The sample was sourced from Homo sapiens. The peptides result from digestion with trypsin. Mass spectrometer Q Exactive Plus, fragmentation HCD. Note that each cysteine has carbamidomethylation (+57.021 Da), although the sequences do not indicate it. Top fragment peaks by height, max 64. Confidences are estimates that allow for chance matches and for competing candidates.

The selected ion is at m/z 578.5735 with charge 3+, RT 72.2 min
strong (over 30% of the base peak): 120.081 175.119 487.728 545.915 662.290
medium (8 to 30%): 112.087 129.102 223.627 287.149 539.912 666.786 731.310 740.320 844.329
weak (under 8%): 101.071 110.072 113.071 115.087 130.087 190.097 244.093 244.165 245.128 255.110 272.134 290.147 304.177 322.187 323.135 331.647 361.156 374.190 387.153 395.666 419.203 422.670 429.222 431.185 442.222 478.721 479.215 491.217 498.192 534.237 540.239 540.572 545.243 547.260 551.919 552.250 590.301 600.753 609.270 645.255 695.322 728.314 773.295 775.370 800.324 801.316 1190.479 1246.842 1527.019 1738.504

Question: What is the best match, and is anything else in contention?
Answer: FRDQDLAS(+79.97)CDRDR (prob. 0.99)

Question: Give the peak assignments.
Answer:
immonium Q: 101.071
immonium R-NH3: 112.087
immonium F: 120.081
y1: 175.119
y3^2: 223.627
DQ internal: 244.093
y2-H2O: 272.134
b2-NH3: 287.149
y2: 290.147
b2: 304.177
b5-NH3^2: 323.135
b5^2: 331.647
y5^2: 361.156
y6-H3PO4^2: 395.666
b3: 419.203
y3-NH3: 429.222
y7-H3PO4^2: 431.185
y8-H3PO4^2: 487.728
y9-H3PO4^2: 545.243
parent-H3PO4^3: 545.915
b4: 547.260
y10-H3PO4^2: 609.270
b5-NH3: 645.255
b5: 662.290
y11-H3PO4^2: 666.786
b12-H3PO4^2: 731.310
b6: 775.370
b10-H3PO4: 1190.479

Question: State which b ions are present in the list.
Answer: b2, b3, b4, b5 and b6.

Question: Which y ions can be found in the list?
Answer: y1, y2, y3 and y5.

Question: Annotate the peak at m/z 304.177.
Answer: m/z 304.177 represents b2, namely the first 2 residues (FR), charge 1+.